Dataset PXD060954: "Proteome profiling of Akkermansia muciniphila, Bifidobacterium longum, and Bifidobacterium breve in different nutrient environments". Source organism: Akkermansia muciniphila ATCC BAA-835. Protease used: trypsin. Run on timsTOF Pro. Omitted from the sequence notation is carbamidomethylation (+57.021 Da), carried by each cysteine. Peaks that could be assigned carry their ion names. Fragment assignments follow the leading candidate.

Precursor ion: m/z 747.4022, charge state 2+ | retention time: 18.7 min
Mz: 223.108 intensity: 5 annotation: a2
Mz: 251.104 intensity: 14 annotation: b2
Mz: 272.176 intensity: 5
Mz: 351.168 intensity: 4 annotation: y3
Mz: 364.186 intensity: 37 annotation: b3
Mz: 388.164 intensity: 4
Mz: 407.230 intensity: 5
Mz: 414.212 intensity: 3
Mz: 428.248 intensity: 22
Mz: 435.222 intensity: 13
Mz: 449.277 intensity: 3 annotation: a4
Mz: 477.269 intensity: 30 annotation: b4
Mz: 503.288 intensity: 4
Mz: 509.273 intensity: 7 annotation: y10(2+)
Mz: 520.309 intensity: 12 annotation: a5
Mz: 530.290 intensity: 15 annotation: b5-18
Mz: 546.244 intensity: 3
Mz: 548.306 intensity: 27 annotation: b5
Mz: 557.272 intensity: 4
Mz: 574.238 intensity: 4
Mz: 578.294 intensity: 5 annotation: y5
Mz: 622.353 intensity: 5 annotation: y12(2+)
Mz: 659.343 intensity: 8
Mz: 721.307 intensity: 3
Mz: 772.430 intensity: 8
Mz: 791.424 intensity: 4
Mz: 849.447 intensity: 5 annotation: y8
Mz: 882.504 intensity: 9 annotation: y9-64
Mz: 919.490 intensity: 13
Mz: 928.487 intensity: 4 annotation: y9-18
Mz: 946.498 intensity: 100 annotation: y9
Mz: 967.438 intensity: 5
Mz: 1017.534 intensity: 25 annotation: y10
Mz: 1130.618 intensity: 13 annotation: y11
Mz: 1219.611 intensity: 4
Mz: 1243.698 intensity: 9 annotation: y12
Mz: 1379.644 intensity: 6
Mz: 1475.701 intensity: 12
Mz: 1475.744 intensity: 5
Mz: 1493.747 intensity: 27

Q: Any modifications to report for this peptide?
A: Yes. To report: oxidation on M13.

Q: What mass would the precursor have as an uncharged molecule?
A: (m/z − 1.00728) × 2 = 1492.790 Da.

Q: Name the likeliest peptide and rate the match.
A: SYILAPTGLQVGM(+15.99)K (99%)
Probably co-isolated: LCNWFIQQANAK/2 at m/z 746.87, with b3 388.16, b4 574.24, y6 659.34, b5 721.31, y7 772.43, y8 919.49, y10 1219.61, y11 1379.64